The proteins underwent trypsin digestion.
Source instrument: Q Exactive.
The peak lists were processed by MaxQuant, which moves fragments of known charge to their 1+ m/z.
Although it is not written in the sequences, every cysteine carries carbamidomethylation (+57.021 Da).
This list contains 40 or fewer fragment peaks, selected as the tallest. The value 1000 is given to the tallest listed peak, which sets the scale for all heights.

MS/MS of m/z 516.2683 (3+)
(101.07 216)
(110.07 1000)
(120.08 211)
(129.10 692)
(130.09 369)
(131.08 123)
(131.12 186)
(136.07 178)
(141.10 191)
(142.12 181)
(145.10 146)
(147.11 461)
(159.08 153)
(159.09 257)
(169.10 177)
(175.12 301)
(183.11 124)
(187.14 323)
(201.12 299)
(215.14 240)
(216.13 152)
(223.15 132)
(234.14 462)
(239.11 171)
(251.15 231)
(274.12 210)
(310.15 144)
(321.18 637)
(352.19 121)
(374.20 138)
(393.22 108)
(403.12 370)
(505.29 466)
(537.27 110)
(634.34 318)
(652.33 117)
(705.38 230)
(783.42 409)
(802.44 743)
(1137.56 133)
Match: LTLHTSNQM[Oxidation]LASSK
P(correct): 90%
Modified residues: oxidation on M9
Elemental formula: C64H111N19O23S
Calculated monoisotopic mass: 1545.7821 Da
Cleavages seen: 6 of 13
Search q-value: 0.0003
Order not shown by the fragments: L1-T2, L3-Q8, L10-A11
Fragment annotation: Q immonium = 101.07, H immonium = 110.07, y1-H2O+ = 129.10, y1-NH3+ = 130.09, AS-CO internal = 131.08, y1+ = 147.11, AS internal = 159.08, a2+ = 187.14, b2+ = 215.14, y2-H2O+ = 216.13, LH-CO internal = 223.15, y2+ = 234.14, HT internal = 239.11, LH internal = 251.15, y3+ = 321.18, TLH internal = 352.19, y4-H2O+ = 374.20, y5+ = 505.29, y6+ = 652.33, b10-H2O+ = 1137.56